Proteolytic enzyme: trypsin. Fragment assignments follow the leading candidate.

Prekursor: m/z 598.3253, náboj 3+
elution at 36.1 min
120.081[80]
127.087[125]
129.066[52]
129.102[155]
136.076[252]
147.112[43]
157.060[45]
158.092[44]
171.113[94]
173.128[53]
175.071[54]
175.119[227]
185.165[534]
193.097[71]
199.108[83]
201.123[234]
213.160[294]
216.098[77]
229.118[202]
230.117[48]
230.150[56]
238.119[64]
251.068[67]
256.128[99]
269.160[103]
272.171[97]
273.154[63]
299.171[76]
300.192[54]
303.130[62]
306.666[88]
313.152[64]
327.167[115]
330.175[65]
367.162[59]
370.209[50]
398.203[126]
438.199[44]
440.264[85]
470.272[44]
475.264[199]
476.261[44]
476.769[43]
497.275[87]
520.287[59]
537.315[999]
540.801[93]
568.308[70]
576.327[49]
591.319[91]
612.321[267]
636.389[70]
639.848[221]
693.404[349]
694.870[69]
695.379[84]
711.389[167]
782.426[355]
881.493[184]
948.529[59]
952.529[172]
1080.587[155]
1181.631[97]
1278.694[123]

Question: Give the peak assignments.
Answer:
m/z 185.165: a2
m/z 782.426: y8
m/z 213.160: b2
m/z 612.321: y6
m/z 201.123: LS internal
m/z 175.119: y1
m/z 639.848: y14(2+)
m/z 475.264: y5
m/z 881.493: y9
m/z 952.529: y10
m/z 711.389: y7
m/z 1080.587: y12
m/z 398.203: PTGAA internal
m/z 1278.694: y14
m/z 327.167: QPT internal
m/z 256.128: PTG internal
m/z 171.113: AV internal
m/z 540.801: y12(2+)
m/z 591.319: y13(2+)
m/z 306.666: y6(2+)
m/z 497.275: b5-H2O
m/z 199.108: PT internal
m/z 216.098: SQ internal
m/z 299.171: GAAV internal
m/z 694.870: y15-H2O(2+)
m/z 313.152: SQP internal
m/z 238.119: PTG-H2O internal
m/z 303.130: SSQ internal
m/z 300.192: b3
m/z 175.071: SS internal
m/z 173.128: LS-CO internal
m/z 129.066: GA internal
m/z 157.060: SS-H2O internal
m/z 158.092: y1-NH3
m/z 476.769: y10(2+)

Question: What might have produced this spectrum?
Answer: VLSSQPTGAAVAVHGTAAR
Estimated probability: 99%

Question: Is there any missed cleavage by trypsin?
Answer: There are none.

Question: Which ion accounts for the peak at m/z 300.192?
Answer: For m/z 300.192, the assignment is b3: the first 3 residues (VLS), charge 1+.